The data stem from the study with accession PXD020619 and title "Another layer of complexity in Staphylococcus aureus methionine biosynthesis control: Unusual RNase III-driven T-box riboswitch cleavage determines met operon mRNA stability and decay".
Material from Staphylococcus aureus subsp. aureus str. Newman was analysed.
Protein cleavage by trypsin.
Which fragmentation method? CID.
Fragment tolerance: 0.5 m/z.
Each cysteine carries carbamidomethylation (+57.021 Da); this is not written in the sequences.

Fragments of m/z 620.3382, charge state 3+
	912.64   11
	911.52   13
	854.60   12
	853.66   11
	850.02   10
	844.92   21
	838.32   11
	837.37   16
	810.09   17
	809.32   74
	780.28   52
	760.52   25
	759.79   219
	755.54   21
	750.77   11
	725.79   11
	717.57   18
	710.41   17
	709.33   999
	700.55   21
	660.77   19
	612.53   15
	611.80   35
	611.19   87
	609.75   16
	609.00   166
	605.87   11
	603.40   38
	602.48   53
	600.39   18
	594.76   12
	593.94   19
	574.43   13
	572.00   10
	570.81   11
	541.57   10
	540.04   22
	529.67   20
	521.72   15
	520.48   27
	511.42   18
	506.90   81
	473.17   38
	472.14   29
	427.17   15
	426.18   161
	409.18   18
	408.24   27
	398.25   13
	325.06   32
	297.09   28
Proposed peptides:
- QIAPAIEPSNGVDIIDAK(+8) - speculative, 35%
Precursor neutral mass: 1857.993 Da
Annotated peaks: 520.48: y10++, 540.04: b11++, 759.79: b15++